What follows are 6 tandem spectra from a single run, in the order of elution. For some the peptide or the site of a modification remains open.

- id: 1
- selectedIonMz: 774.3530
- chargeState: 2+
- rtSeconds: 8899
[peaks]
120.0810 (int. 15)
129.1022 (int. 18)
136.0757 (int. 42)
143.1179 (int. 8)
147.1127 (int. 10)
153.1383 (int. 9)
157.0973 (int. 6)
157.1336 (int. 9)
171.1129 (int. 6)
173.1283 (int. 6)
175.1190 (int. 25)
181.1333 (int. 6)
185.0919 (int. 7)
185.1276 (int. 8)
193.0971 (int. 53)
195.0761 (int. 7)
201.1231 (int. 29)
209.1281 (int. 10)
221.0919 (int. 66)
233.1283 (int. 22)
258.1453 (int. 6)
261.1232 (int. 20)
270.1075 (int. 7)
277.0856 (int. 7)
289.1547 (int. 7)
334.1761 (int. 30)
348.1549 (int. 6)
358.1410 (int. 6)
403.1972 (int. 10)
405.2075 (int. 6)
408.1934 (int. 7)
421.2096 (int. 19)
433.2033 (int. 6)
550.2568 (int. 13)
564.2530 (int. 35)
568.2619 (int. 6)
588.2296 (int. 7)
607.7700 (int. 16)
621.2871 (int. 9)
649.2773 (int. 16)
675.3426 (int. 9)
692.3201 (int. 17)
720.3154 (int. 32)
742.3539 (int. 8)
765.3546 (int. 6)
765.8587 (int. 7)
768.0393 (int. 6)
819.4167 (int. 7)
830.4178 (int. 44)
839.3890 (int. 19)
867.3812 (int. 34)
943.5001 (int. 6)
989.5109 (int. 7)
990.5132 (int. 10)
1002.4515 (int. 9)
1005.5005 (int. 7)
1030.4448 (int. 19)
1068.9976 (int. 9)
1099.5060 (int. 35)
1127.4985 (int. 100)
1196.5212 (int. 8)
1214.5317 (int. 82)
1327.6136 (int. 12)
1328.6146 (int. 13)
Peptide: GYISPYFATDT[+27.9949]ER (0.50); else GYISPYFAT[+27.9949]DTER (0.40)
Interpreted peaks (first sequence):
1127.50 → y9
1214.53 → y10
221.09 → b2
193.10 → a2
136.08 → imm Y
564.25 → y9^2
867.38 → y7
720.32 → y6
334.18 → b3
201.12 → int IS
175.12 → y1
233.13 → int PY-28
261.12 → int PY
421.21 → b4
1030.44 → y8
607.77 → y10^2
649.28 → y5
120.08 → imm F
1328.61 → y11 iso1
1327.61 → y11
403.20 → b4-18
1196.52 → y10-18
185.09 → int SP
765.86 → precursor-18^2 iso1
408.19 → int PYF
173.13 → int IS-28
348.15 → int SPY
157.10 → int SP-28
765.35 → precursor-18^2
433.20 → y3

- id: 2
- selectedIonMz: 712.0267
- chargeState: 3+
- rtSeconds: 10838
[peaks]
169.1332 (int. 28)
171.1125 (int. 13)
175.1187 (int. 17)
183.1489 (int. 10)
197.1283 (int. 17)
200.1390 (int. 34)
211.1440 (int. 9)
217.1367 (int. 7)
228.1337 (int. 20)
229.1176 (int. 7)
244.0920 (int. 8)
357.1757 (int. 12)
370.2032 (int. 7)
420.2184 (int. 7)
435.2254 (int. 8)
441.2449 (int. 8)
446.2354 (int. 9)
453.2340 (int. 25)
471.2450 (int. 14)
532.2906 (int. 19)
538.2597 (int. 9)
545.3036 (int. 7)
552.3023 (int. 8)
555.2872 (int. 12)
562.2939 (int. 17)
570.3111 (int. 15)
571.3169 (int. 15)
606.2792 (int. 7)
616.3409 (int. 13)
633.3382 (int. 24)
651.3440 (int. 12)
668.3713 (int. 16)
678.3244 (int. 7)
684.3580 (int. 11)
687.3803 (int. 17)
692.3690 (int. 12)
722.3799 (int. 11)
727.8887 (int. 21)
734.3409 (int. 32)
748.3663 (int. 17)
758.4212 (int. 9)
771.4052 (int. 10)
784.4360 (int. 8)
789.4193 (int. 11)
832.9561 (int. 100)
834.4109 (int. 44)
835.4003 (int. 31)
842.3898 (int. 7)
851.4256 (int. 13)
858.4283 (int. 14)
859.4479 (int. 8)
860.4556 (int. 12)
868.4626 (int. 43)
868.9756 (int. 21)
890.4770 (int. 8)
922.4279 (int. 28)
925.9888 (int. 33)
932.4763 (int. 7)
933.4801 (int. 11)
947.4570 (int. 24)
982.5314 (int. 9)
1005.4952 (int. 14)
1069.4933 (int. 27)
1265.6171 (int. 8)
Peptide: LMPTLSSLDEAN[+0.9840]TAAAVAAER as its M+2 isotope (0.70); else LMPTLSSLDEANTAAAVAAER as its M+3 isotope (0.20)
Interpreted peaks (first sequence):
175.12 → y1
687.38 → y7
616.34 → y6
446.24 → y4
758.42 → y8
217.14 → a2
545.30 → y5

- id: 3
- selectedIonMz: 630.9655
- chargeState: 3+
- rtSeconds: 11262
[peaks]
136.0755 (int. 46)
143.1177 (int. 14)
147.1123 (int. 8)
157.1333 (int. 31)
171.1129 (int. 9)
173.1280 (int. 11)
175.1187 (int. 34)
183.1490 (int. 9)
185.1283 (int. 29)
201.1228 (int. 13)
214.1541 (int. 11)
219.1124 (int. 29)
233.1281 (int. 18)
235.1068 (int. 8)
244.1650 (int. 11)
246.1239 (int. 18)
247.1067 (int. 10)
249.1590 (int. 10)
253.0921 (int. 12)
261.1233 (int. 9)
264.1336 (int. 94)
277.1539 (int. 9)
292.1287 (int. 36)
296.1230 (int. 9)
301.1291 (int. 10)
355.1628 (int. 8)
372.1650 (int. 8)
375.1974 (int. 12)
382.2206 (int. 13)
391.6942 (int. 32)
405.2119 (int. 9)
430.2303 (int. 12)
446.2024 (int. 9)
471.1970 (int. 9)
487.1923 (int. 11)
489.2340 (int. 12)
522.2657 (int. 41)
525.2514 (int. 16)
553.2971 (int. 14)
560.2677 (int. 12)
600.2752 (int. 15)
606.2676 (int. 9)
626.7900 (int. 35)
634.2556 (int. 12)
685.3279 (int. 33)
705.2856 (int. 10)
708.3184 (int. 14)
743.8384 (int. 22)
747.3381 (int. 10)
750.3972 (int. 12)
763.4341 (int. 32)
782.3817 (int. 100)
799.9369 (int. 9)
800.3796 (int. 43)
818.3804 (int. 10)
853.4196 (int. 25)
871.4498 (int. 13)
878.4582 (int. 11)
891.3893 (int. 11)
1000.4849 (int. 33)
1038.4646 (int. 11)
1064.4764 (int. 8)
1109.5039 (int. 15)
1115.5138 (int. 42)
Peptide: [+57.0215]-SFIAYHDFAPYFAER (0.40)
Interpreted peaks:
782.38 → y6
264.13 → a2
136.08 → imm Y
800.38 → y13^2
1115.51 → y9
522.27 → y4
292.13 → b2
626.79 → y10^2
175.12 → y1
1000.48 → y8
685.33 → y5
391.69 → y6^2
157.13 → int IA-28
219.11 → int FA
185.13 → int IA
853.42 → y7
743.84 → y12^2
233.13 → int PY-28
1109.50 → b9
708.32 → y11^2
253.09 → int HD
375.20 → y3
487.19 → int AYHD
1038.46 → b8
891.39 → b7
301.13 → int YH
446.20 → b7^2
471.20 → int HDFA
261.12 → int PY
405.21 → b3
372.17 → int AYH
235.11 → int AY

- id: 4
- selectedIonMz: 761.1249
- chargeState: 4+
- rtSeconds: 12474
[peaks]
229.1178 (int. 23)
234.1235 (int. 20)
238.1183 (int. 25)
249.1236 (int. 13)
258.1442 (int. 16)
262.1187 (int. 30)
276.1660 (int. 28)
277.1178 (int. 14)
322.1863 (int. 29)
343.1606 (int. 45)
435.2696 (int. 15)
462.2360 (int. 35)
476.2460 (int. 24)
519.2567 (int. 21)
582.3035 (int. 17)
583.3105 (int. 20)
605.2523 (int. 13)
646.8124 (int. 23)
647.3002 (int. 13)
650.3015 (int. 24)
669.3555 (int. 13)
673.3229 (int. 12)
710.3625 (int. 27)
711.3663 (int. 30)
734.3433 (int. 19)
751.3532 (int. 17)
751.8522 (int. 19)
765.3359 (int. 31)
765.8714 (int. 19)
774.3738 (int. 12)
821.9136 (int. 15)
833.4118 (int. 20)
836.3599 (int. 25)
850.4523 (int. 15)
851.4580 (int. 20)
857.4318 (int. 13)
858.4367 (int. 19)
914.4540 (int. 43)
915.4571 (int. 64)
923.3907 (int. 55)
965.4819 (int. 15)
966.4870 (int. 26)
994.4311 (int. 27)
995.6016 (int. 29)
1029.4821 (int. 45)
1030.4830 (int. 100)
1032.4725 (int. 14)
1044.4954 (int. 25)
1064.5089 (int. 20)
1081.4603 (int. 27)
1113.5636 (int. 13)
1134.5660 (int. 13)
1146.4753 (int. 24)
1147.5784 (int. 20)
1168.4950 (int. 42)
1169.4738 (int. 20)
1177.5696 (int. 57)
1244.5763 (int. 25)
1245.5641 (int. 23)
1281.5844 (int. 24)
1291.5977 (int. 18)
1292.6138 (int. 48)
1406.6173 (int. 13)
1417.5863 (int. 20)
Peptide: SAVANAEHNLGLDPASLVISSASADMGPSMK as its M+1 isotope (0.90)
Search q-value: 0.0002
Order not shown by the fragments: S1-V3, A4-G11, L12-D13, P14-S16, L17-V18, A24-D25, P28-K31
Interpreted peaks:
923.39 → y9
1292.61 → b13
1168.50 → y12
462.24 → y4
1081.46 → y11
994.43 → y10
836.36 → y8
1281.58 → y13
650.30 → y6
646.81 → b13^2
519.26 → y5
1064.51 → b11
258.14 → b3
821.91 → b17-18^2
774.37 → b16^2

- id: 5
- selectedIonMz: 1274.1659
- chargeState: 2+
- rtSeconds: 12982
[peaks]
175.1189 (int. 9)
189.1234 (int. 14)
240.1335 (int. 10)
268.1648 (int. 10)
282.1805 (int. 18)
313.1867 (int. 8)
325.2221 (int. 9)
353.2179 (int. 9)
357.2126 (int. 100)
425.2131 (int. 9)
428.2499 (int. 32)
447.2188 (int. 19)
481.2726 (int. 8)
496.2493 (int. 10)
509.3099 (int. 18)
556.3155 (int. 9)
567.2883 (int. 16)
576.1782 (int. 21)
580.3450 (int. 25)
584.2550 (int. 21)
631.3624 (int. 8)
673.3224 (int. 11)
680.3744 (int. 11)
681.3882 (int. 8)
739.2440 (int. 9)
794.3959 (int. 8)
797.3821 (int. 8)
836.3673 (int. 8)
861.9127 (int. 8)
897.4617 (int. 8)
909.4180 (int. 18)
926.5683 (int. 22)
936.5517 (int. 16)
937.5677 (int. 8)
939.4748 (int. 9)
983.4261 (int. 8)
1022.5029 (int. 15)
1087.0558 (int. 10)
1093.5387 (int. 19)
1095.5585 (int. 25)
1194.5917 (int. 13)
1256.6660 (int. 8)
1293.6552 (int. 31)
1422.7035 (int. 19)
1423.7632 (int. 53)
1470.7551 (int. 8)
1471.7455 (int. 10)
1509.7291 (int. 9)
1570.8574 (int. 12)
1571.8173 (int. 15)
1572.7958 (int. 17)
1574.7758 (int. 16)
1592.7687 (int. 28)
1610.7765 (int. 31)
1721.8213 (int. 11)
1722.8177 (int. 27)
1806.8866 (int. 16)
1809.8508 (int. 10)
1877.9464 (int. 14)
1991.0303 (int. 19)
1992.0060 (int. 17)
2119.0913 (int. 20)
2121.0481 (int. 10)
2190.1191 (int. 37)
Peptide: NAHNFPLDLATVESTPVALQAPAIG as its M+1 isotope (0.99)
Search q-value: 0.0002
Order not shown by the fragments: N1-F5, P6-L7, P16-V17, P22-A23, I24-G25
Interpreted peaks:
357.21 → y4
2190.12 → b21
428.25 → y5
1610.78 → b15
1293.66 → b12
1592.77 → b15-18
1095.56 → b21^2
580.35 → int PVALQA
584.26 → b5
2119.09 → b20
1422.70 → b13
1093.54 → b10
1991.03 → b19
509.31 → int PVALQ
282.18 → int PAI
909.42 → b8
936.55 → y10
1806.89 → b17
1022.50 → b9
189.12 → y2
1877.95 → b18
1194.59 → b11
240.13 → int APA
1087.06 → b21-17^2
268.16 → int PVA
939.47 → b18^2
353.22 → int APAI
1509.73 → b14
556.32 → y6
313.19 → int ALQ
794.40 → b7
797.38 → b15-17^2

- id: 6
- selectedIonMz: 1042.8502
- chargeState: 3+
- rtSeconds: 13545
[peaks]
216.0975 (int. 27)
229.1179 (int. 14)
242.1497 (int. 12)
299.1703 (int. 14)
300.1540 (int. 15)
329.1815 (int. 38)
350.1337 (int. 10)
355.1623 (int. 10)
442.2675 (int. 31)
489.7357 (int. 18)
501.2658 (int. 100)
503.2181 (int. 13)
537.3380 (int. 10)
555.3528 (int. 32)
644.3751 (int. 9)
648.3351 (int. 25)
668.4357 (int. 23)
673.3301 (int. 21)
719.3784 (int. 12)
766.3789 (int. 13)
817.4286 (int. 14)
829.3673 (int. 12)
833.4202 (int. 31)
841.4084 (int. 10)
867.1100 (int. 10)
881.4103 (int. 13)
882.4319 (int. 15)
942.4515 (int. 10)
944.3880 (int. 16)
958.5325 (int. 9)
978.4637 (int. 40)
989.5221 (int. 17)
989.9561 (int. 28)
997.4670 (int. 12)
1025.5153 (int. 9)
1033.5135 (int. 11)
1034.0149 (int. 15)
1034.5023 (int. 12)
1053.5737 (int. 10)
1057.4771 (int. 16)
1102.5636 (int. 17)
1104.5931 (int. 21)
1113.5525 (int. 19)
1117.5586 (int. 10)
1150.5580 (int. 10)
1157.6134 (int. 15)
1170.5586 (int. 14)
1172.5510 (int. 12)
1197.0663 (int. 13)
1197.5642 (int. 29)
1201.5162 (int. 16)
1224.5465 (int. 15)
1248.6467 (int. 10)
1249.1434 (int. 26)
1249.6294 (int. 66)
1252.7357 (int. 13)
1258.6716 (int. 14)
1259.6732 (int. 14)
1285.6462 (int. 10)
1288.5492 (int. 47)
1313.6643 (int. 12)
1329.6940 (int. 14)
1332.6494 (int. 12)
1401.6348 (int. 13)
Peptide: SQILLIDPTSSNINDLISGM[+15.9949]DYAFPGAEK as its M+1 isotope (0.85)
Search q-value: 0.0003
Order not shown by the fragments: S1-Q2, D7-L16, G19-M20, P25-K29
Interpreted peaks:
501.27 → y5
1288.55 → y12
329.18 → b3
555.35 → b5
442.27 → b4
216.10 → b2
648.34 → y6
668.44 → b6
1201.52 → y11
1224.55 → y12-64
882.43 → y8
1401.63 → y13
719.38 → y7
997.47 → y9
355.16 → int PGAE
537.34 → b5-18
350.13 → int DYA

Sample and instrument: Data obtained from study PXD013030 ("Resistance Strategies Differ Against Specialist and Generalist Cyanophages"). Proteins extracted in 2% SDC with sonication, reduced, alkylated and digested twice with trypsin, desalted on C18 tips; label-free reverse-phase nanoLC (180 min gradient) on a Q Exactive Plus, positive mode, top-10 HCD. The sample: organism: Synechococcus; treatment: uninfected. Digestion was done with trypsin. Peptides were fragmented with HCD.